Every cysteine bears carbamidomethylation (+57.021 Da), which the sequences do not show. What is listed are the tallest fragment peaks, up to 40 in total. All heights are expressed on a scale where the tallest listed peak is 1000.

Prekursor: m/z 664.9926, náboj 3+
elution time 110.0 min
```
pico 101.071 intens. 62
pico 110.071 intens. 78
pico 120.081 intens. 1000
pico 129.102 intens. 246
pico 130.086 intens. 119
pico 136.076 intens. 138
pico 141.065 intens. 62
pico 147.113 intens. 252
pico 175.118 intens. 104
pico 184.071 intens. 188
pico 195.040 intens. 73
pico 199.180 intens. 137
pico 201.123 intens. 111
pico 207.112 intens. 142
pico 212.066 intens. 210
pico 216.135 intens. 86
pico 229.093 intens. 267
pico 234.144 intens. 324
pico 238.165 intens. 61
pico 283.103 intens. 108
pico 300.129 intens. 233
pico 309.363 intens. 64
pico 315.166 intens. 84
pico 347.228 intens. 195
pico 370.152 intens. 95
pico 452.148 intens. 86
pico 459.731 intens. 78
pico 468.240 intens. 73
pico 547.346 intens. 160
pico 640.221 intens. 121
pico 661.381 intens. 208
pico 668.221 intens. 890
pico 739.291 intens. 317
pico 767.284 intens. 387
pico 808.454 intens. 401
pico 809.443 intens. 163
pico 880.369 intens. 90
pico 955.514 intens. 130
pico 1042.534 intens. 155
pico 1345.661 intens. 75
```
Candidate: NNAASEGVLASFFNSLLSK and an aluminium ion in place of three protons (+23.958 Da), position not fixed by the fragments
Confidence: 90%
Protein match: Cytoplasmic dynein 1 light intermediate chain 2 (DYNC1LI2, O43237)
Residues: 421-439
Ion assignments: 120.081 Imm-F | 668.221 b7 | 808.454 y7 | 767.284 b8 | 234.144 y2 | 739.291 a8 | 229.093 b2 | 147.113 y1 | 129.102 y1-H2O | 300.129 b3 | 212.066 b2-NH3 | 661.381 y6 | 347.228 y3 | 547.346 y5 | 955.514 y8 | 640.221 a7 | 130.086 y1-NH3 | 201.123 SL internal | 283.103 b3-NH3 | 880.369 b9 | 216.135 y2-H2O | 315.166 NSL internal

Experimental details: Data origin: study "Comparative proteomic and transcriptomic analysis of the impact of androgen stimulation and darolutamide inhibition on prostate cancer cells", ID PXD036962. Taxonomy: Homo sapiens. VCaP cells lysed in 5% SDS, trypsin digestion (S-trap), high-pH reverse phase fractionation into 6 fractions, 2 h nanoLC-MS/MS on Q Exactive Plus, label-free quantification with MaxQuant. Conditions of this sample: strain: VCaP; material: prostate cancer cell line. The digesting enzyme was trypsin. Instrument and fragmentation method: Q Exactive Plus, HCD.